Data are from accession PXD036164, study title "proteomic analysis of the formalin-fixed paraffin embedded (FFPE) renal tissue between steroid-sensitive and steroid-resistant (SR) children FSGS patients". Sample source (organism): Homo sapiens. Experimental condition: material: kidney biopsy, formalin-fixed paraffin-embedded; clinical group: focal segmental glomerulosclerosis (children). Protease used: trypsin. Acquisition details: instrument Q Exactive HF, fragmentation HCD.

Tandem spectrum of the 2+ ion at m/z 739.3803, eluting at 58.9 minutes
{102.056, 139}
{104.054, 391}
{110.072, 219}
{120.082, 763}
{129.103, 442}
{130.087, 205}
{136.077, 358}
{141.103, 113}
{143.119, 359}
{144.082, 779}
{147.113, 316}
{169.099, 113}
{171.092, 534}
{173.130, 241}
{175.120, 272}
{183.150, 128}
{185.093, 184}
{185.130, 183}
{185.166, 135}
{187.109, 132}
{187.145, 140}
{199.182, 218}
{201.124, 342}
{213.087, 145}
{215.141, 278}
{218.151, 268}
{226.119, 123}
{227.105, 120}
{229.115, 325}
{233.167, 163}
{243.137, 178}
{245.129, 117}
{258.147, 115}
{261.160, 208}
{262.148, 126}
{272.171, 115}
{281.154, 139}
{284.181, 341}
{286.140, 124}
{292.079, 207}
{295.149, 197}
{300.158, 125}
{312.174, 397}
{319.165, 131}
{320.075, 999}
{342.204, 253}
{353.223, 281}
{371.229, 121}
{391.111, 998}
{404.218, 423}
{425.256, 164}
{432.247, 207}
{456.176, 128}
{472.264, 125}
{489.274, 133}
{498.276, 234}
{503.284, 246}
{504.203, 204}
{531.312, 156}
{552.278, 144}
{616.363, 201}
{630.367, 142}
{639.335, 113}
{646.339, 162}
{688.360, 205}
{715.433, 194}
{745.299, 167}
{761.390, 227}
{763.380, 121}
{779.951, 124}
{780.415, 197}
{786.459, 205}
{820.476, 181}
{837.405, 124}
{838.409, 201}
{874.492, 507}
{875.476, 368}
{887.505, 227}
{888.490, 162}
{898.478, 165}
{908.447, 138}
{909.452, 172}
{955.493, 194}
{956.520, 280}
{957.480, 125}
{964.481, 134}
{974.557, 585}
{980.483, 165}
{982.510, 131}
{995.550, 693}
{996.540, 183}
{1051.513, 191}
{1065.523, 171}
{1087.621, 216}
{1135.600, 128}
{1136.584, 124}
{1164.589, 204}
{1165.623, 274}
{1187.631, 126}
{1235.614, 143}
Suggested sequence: (fo)-C(cam)MALSTAVLVGEAK - 0.90
PTMs: formylation on the N-terminus and carbamidomethylation on C1 | Chemical formula: C62H108N16O21S2 | Monoisotopic mass: 1476.7316 Da | Matched intensity: 30% | Backbone bonds with an ion: 11 of 13 | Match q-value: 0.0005 | Protein's organism: Homo sapiens | Neutral mass: 1476.746 Da
Peak assignments:
ion	m/z
y1	147.113
y2	218.151
y4	404.218
y5	503.284
y6	616.363
y7	715.433
y8	786.459
y9	887.505
y10	974.557
y11	1087.621
b2	320.075
b3	391.111
b4	504.203
y1-H2O	129.103
y1-NH3	130.087
y2-NH3	201.124
b7-H2O	745.299
a2	292.079
internal VGE	286.140
Imm-E	102.056
Imm-M	104.054